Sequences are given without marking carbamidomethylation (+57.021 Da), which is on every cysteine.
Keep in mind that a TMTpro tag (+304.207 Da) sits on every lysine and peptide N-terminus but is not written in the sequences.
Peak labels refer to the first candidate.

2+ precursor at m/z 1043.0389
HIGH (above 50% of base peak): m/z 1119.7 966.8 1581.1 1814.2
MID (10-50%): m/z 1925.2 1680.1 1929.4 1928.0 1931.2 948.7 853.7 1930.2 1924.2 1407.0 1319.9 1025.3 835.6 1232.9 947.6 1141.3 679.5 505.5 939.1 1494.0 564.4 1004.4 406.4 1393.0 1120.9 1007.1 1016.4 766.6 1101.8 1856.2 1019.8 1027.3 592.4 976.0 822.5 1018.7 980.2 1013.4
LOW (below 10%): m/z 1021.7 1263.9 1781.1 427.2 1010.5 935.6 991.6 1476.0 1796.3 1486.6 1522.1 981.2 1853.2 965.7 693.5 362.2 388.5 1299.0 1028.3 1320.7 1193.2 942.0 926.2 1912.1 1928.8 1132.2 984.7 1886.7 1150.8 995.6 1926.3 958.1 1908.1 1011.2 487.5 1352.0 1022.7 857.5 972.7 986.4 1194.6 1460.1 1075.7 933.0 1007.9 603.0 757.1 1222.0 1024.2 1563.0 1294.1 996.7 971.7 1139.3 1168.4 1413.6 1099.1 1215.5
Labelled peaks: b1 406.4 | b2-H2O 487.5 | b2 505.5 | y4 564.4 | b4 679.5 | y5 693.5 | b5 766.6 | y6 822.5 | b6-H2O 835.6 | b6 853.7 | y7 935.6 | b7-H2O 948.7 | b7 966.8 | y9-H2O 1101.8 | y9 1119.7 | y9 iso1 1120.9 | b9 1150.8 | y10 1232.9 | b10 1263.9 | y11 1319.9 | y11 iso1 1320.7 | b11 1393.0 | y12 1407.0 | y13-H2O 1476.0 | y13 1494.0 | b12 1522.1 | y14-H2O 1563.0 | y14 1581.1 | y15 1680.1 | b14 1814.2
Matches:
1. TVSSSSLPSLEEYEPR (99%)
Formula: C84[13C]7H146N20[15N]2O33
Calculated mass: 2084.0598 Da
Intensity explained: 48%
Cleavages seen: 12 of 15
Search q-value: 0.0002
Species: Homo sapiens
Neutral mass: 2084.063 Da
Order not fixed by the main ion series: P8-S9, Y13-E14, P15-R16

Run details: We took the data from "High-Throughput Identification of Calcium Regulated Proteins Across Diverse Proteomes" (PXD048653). This one is from Homo sapiens. Proteome integral solubility alteration (PISA) thermal stability assays were used to find proteins whose thermostability changes with calcium, across human cell lysate, yeast lysate and mouse mitochondria. In these runs, HEK293T lysates treated with EGTA, calcium, magnesium or calcium plus magnesium were heated over a 42-62 °C gradient, and the soluble fractions were TMTpro-multiplexed and fractionated. Experimental condition: strain: HEK293T; material: cell lysate, soluble fraction after heating; treatment: thermal gradient 42-62 °C (PISA). Protease for the digest: trypsin. The mass spectrometer used was Orbitrap Eclipse, with CID as the fragmentation method. Fragment tolerance: 0.5 m/z.